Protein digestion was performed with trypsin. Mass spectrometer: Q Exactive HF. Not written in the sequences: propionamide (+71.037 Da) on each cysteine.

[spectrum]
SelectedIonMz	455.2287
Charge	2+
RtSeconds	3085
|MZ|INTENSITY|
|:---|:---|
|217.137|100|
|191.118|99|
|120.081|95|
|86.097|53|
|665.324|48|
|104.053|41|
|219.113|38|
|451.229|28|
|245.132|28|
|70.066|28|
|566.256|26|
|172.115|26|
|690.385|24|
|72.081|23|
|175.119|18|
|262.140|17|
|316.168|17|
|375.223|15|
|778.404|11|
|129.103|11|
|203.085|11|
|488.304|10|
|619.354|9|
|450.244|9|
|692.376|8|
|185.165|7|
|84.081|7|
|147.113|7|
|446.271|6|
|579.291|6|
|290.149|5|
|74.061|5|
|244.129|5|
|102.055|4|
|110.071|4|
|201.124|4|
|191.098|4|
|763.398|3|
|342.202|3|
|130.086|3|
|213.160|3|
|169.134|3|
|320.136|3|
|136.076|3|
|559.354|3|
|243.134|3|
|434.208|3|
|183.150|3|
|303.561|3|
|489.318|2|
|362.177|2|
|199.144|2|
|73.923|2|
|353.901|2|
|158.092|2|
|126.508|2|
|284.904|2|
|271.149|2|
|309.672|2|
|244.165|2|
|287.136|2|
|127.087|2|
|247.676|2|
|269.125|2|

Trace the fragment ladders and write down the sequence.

Precursor m/z 455.2287 at 2+ works out to 908.443 Da neutral mass.

Reading from the C-terminal end, the y series starts at water plus a proton (19.018):
y1 175.119: +156.101 = R
y3 451.229: +276.110 = possibly E + F
y4 566.256: +115.027 = D
y5 665.324: +99.068 = V
y6 778.404: +113.080 = L/I
Gap from the last y ion to MH+: 131.05 = M

Reading, N- to C-terminus: MLVD[gap 276.110]R (unresolved stretches are given as masses). I and L are not distinguished.

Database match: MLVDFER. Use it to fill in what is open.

Gap 276.110 -> FE (276.111)
Peptide mass: 908.443 Da (calculated).

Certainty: 0.98
Annotation: 72.081 -> imm(V), 86.097 -> imm(L/I), 102.055 -> imm(E), 104.053 -> imm(M), 120.081 -> imm(F), 158.092 -> y1-NH3, 175.119 -> y1, 185.165 -> internal LV-CO, 213.160 -> internal LV, 217.137 -> a2, 245.132 -> b2, 287.136 -> y2-NH3, 434.208 -> y3-NH3, 451.229 -> y3, 566.256 -> y4, 665.324 -> y5, 778.404 -> y6
Another precursor seems to contribute: AFAMIIDK, 2+, precursor 454.75. Ions: 147.113 -> y1, 219.113 -> b2, 262.140 -> y2, 290.149 -> b3, 375.223 -> y3, 488.304 -> y4, 690.385 -> y6